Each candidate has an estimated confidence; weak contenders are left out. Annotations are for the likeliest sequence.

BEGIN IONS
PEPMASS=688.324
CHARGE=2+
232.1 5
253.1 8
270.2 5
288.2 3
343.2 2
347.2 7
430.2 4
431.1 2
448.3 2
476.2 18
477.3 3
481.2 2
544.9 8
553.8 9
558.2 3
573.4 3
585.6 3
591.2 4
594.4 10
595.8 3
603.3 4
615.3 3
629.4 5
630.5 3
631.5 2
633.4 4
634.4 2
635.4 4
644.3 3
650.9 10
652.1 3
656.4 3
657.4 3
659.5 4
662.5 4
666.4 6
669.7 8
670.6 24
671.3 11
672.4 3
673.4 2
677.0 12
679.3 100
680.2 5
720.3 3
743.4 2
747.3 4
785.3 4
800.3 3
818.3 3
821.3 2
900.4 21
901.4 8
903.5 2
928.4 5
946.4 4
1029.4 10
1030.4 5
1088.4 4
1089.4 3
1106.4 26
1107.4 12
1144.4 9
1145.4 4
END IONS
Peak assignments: 679.3 (precursor-H2O²⁺) | 1106.4 (y10) | 900.4 (b8) | 476.2 (y4) | 1107.4 (y10 M+1) | 1029.4 (b9) | 650.9 (b11²⁺) | 553.8 (y10²⁺) | 1144.4 (b10) | 901.4 (b8 M+1) | 253.1 (b2-NH3) | 347.2 (y3) | 232.1 (y2) | 270.2 (b2) | 1030.4 (b9 M+1) | 1088.4 (y10-H2O) | 591.2 (y5) | 785.3 (b7) | 1145.4 (b10 M+1) | 477.3 (y4 M+1) | 720.3 (y6) | 656.4 (b6) | 821.3 (y7)
Plausible peptides:
1. LRPSTTEDEDRG, probability 99%
Modified residues: none
Explained intensity: 60%
Bond coverage: 8 of 11
Precursor neutral mass: 1374.633 Da

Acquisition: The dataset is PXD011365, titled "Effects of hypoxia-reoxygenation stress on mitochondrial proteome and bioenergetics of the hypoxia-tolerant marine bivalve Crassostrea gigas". Sample source (organism): Magallana gigas. Experimental condition: material: gill mitochondria; extract: phosphoprotein-enriched mitochondrial proteins. Proteins were subjected to digestion with trypsin. MS2 resolution: low (0.5 m/z tolerance).